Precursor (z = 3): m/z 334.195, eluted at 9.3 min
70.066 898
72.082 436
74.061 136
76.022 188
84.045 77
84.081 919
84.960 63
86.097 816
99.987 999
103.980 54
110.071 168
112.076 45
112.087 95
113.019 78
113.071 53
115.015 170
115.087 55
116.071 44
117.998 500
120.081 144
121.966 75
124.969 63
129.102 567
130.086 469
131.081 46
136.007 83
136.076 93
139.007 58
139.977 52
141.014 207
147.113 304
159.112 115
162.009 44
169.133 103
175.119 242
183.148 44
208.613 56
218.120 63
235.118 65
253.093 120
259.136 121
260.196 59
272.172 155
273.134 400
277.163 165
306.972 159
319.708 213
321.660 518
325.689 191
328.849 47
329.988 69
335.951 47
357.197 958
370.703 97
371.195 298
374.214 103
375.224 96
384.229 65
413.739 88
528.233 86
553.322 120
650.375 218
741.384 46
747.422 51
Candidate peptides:
#1 RRCEPVLK (confidence 0.95)
Modifications: none | Calculated mass: 999.5648 Da | Bond coverage: 5 of 7 | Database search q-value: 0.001 | Precursor neutral mass: 999.563 Da | Stretches of unproven order: R1-C3
Fragment matches: 147.113 [y1 +K]; 74.061 [y1^2]; 260.196 [y2 +L]; 208.613 [b3^2 +RRC]; 273.134 [b4^2 +E]; 321.660 [b5^2 +P]; 741.384 [b6 +V]; 371.195 [b6^2]; 129.102 [y1-H2O]; 130.086 [y1-NH3]; 528.233 [b4-NH3]; 70.066 [imm(P)]; 72.082 [imm(V)]; 84.045 [imm(E-H2O)]; 84.081 [imm(K-NH3)]; 86.097 [imm(L/I)]; 112.087 [imm(R-NH3)]

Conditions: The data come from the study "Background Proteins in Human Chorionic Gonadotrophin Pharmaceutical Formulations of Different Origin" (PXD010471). The sample analysed here came from Homo sapiens. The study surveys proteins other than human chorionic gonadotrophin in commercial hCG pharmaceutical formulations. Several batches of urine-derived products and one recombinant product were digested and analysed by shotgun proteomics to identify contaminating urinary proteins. Enzyme used for proteolysis: trypsin. Tandem mass spectra were obtained on Q Exactive by means of HCD fragmentation.